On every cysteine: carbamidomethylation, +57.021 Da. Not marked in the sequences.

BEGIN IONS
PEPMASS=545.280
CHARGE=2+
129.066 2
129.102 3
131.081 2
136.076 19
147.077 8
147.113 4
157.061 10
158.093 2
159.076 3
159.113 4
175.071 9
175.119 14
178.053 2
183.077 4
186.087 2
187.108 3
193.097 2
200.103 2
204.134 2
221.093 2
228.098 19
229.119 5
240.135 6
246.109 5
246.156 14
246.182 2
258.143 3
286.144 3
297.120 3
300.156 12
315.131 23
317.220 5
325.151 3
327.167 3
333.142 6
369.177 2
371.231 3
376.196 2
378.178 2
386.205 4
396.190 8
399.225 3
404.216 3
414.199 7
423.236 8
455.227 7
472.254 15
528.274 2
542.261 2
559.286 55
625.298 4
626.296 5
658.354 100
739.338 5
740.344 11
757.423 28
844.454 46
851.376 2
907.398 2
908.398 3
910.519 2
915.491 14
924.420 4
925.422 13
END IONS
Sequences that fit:
1. SSASVVSPEAR: 99%
PTMs: none
Elemental formula: C44H76N14O18
Calculated mass: 1088.5462 Da
Intensity explained: 71%
From protein: EZH inhibitory protein (Ezhip, B1B0V2)
Protein's organism: Mus musculus
Neutral mass: 1088.545 Da
Marked peaks: 175.119 (y1 +R) | 246.156 (y2 +A) | 472.254 (y4 +PE) | 559.286 (y5 +S) | 658.354 (y6 +V) | 757.423 (y7 +V) | 844.454 (y8 +S) | 915.491 (y9 +A) | 175.071 (b2 +SS) | 246.109 (b3 +A) | 333.142 (b4 +S) | 158.093 (y1-NH3) | 455.227 (y4-NH3) | 542.261 (y5-NH3) | 157.061 (b2-H2O) | 228.098 (b3-H2O) | 315.131 (b4-H2O) | 414.199 (b5-H2O) | 147.077 (a2) | 131.081 (SA-CO internal) | 159.076 (SA internal) | 159.113 (SV-CO internal) | 187.108 (SV internal) | 240.135 (ASV-H2O internal) | 258.143 (ASV internal)

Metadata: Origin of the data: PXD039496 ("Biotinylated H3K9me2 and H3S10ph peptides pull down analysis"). The material is from Mus musculus. Peptides were produced with trypsin as the protease. Analysis was carried out on Orbitrap Fusion Lumos. Charge deconvolution was applied to those fragments whose charge was readable.